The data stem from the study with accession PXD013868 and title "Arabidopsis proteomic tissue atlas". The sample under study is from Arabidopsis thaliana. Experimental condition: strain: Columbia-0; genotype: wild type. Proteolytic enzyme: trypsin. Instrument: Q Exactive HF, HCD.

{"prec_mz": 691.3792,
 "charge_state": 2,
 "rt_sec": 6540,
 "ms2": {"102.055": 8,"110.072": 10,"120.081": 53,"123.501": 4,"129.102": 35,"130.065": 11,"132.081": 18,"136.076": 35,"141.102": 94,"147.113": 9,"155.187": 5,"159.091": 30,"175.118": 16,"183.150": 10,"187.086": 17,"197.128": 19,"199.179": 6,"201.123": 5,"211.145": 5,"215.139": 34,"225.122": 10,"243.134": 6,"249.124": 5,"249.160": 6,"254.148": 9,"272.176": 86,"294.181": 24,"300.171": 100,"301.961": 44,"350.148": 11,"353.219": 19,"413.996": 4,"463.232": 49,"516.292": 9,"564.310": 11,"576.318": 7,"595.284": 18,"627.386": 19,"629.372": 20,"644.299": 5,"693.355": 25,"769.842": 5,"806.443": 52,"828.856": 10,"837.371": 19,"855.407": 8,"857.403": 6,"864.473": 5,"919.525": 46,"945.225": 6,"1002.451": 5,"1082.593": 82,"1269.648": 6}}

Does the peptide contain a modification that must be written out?
No, none to report.

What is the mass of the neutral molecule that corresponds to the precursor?
Mass (neutral) 1380.744 Da, computed as (m/z − 1.00728) × 2.

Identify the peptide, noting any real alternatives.
IWYLLENGVFK, confident

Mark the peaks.
y1: 147.113
y2: 294.181
y5: 564.310
y6: 693.355
y7: 806.443
y8: 919.525
y9: 1082.593
b2: 300.171
b3: 463.232
b4: 576.318
y1-H2O: 129.102
a2: 272.176
LE-CO internal: 215.139
LE-H2O internal: 225.122
LE internal: 243.134
WY internal: 350.148
imm. E: 102.055
imm. F: 120.081
imm. Y: 136.076
imm. W: 159.091